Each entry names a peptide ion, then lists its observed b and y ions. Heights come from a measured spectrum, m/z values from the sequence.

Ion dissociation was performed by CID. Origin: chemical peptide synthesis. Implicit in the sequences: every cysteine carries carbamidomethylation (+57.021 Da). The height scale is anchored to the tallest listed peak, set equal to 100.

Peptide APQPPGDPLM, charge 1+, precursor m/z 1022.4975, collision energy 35
297.156   1 (b3+)
360.195   3 (y3+)
394.208   1 (b4+)
475.222   1 (y4+)
491.261   1 (b5+)
532.244   1 (y5+)
548.283   1 (b6+)
629.296   5 (y6+)
663.310   41 (b7+)
726.349   100 (y7+)
760.362   1 (b8+)
854.408   7 (y8+)
873.446   9 (b9+)
951.460   2 (y9+)

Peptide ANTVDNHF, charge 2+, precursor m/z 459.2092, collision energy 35
166.086   3 (y1+)
186.087   36 (b2+)
287.135   34 (b3+)
303.145   2 (y2+)
316.145   1 (y5++)
366.669   11 (y6++)
376.670   4 (b7++)
386.203   22 (b4+)
417.188   24 (y3+)
423.691   10 (y7++)
501.230   15 (b5+)
532.215   100 (y4+)
615.273   1 (b6+)
631.283   70 (y5+)
732.331   99 (y6+)
752.332   3 (b7+)
846.374   1 (y7+)

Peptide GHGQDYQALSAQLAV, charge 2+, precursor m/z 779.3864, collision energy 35
252.109   1 (b3+)
302.207   3 (y3+)
380.168   2 (b4+)
393.662   1 (b7++)
429.180   1 (b8++)
430.266   4 (y4+)
485.723   2 (b9++)
495.195   5 (b5+)
501.303   3 (y5+)
529.239   1 (b10++)
564.757   4 (b11++)
588.335   9 (y6+)
628.786   30 (b12++)
658.258   7 (b6+)
685.328   85 (b13++)
701.419   7 (y7+)
720.847   100 (b14++)
750.876   3 (y14++)
786.317   6 (b7+)
857.354   14 (b8+)
900.515   4 (y9+)
970.438   57 (b9+)
1057.470   16 (b10+)
1063.578   3 (y10+)
1128.507   14 (b11+)
1178.605   1 (y11+)
1256.565   14 (b12+)
1306.664   1 (y12+)
1363.685   1 (y13+)
1369.650   2 (b13+)
1440.687   1 (b14+)

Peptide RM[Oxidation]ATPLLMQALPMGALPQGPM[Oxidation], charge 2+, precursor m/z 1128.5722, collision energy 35
320.127   2 (y3+)
448.186   1 (y4+)
476.229   3 (b4+)
545.239   57 (y5+)
573.281   1 (b5+)
658.323   10 (y6+)
670.365   3 (b12++)
686.365   1 (b6+)
729.360   1 (y7+)
764.396   1 (b14++)
786.381   4 (y8+)
799.449   8 (b7+)
856.456   2 (b16++)
904.983   1 (b17++)
917.422   2 (y9+)
930.490   5 (b8+)
969.012   6 (b18++)
997.523   10 (b19++)
1014.475   100 (y10+)
1046.049   3 (b20++)
1058.549   8 (b9+)
1198.596   5 (y12+)
1242.670   98 (b11+)
1326.654   5 (y13+)
1339.723   1 (b12+)
1457.695   6 (y14+)
1470.763   6 (b13+)
1527.784   2 (b14+)
1570.779   1 (y15+)
1598.822   10 (b15+)
1683.863   1 (y16+)
1711.906   57 (b16+)
1780.916   4 (y17+)
1937.017   3 (b18+)
1994.038   4 (b19+)

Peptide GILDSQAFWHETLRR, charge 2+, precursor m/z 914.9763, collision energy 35
284.197   1 (b3+)
331.220   1 (y2+)
399.224   1 (b4+)
444.304   1 (y3+)
486.256   2 (b5+)
499.270   2 (y7++)
545.352   4 (y4+)
572.804   1 (y8++)
578.283   1 (b10++)
608.323   3 (y9++)
614.314   2 (b6+)
642.804   2 (b11++)
672.352   4 (y10++)
674.394   1 (y5+)
685.352   4 (b7+)
693.328   2 (b12++)
715.868   100 (y11++)
773.381   5 (y12++)
811.453   3 (y6+)
827.920   3 (b14++)
832.420   1 (b8+)
886.466   7 (y14++)
997.533   3 (y7+)
1018.499   2 (b9+)
1144.601   1 (y8+)
1155.558   4 (b10+)
1215.638   2 (y9+)
1284.601   6 (b11+)
1343.697   1 (y10+)
1385.648   1 (b12+)
1498.733   2 (b13+)
1545.756   1 (y12+)
1654.834   5 (b14+)
1658.840   1 (y13+)